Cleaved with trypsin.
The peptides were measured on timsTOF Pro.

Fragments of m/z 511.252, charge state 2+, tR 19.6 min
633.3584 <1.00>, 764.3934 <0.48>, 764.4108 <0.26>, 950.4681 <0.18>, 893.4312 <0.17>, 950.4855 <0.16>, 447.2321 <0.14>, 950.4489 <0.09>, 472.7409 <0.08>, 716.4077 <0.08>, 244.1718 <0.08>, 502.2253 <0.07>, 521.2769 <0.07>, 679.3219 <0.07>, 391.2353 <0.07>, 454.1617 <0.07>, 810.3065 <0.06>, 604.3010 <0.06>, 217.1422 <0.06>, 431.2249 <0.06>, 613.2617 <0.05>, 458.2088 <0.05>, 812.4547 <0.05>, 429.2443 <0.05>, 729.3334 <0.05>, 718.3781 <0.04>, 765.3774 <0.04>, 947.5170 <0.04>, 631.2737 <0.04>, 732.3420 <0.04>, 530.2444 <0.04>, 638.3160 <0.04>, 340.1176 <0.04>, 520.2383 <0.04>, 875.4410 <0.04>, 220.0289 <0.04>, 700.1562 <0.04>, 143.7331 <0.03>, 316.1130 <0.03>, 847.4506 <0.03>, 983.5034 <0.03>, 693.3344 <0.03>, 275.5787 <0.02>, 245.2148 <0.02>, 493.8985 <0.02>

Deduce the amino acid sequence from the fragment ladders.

For precursor m/z 511.252 and charge 2+: neutral mass 1020.489 Da.

y ladder as read from the C-terminus, with water plus a proton (19.018) as the base:
y? 391.2353: +372.2175 = a gap, left open
y? 633.3584: +242.1231 = tentatively E + L/I, or K + N, order unknown
y? 764.3934: +131.0350 = M
y? 893.4312: +129.0378 = E
y? 950.4681: +57.0369 = G
End of the y ladder to MH+: 71.03 = A

b series from the N-terminal end, starting value H+ (1.007):
b? 502.2253: +501.2180 = a gap, left open
b? 631.2737: +129.0484 = E
(MH+ - H2O) less the final b ion: 372.21 = a gap, left open

Across the two ladders, b 502.2253 to the complement of y 633.3584: 113.08 = L/I

The steps fix AGEMLE[372.2175], where a mass stands for residues that they leave open. L stands for leucine or isoleucine, which have the same mass.

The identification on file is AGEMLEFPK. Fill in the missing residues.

FPK weighs 372.216, for the gap of 372.2175.
The whole peptide comes to 1020.495 Da, against 1020.489 measured.

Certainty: firm
Interpreted peaks:
mz,ion
391.2353,y3
447.2321,y7++
502.2253,b5
613.2617,b6-H2O
631.2737,b6
633.3584,y5
764.3934,y6
875.4410,y7-H2O
893.4312,y7
950.4681,y8